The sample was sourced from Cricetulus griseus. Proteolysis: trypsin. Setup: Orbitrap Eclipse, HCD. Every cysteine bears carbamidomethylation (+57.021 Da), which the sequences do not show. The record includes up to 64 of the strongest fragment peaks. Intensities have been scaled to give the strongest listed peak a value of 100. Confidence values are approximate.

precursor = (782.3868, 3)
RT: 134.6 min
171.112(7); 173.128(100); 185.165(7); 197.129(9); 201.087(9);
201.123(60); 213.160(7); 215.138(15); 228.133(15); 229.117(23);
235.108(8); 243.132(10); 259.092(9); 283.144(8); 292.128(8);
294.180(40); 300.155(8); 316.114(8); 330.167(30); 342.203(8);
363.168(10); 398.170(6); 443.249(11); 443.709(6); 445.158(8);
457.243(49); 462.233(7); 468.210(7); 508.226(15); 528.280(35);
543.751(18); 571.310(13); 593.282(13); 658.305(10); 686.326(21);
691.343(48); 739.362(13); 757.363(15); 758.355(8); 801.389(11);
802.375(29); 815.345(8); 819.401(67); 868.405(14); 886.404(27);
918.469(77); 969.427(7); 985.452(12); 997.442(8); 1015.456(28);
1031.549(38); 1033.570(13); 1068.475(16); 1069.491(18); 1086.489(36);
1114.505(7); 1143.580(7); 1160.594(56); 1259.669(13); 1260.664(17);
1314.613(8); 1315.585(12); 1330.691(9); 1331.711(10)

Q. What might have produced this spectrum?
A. TVELQDAEEAVELVQYAYFK
ID confidence: 99%
Other candidates: none in contention

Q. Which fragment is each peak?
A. [(171.112, "int. AV"), (173.128, "a2+"), (185.165, "int. LV-CO"), (201.087, "int. AE"), (201.123, "b2+"), (213.160, "int. LV"), (215.138, "int. EL-CO"), (228.133, "int. VQ"), (229.117, "int. VE"), (235.108, "int. YA"), (243.132, "int. EL"), (259.092, "int. EE"), (292.128, "int. QY"), (294.180, "y2+"), (300.155, "int. EAV"), (316.114, "int. DAE"), (330.167, "b3+"), (342.203, "int. VEL"), (363.168, "int. QYA"), (398.170, "int. YAY"), (443.249, "b4+"), (445.158, "int. DAEE"), (457.243, "y3+"), (462.233, "int. VQYA"), (528.280, "y4+"), (571.310, "b5+"), (686.326, "b6+"), (691.343, "y5+"), (739.362, "b7-H2O+"), (757.363, "b7+"), (802.375, "y6-NH3+"), (819.401, "y6+"), (868.405, "b8-H2O+"), (886.404, "b8+"), (918.469, "y7+"), (997.442, "b9-H2O+"), (1015.456, "b9+"), (1031.549, "y8+"), (1068.475, "b10-H2O+"), (1086.489, "b10+"), (1143.580, "y9-NH3+"), (1160.594, "y9+"), (1259.669, "y10+"), (1260.664, "y10+ iso1"), (1314.613, "b12+"), (1330.691, "y11+")]

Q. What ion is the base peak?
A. mz=173.128; ion=a2+; description=the first 2 residues (TV), charge 1+, minus CO

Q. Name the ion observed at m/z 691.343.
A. That peak, m/z 691.343, is y5+: the last 5 residues (YAYFK), charge 1+.

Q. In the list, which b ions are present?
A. b2, b3, b4, b5, b6, b7, b8, b9, b10 and b12.

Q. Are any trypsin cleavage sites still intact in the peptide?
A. Zero.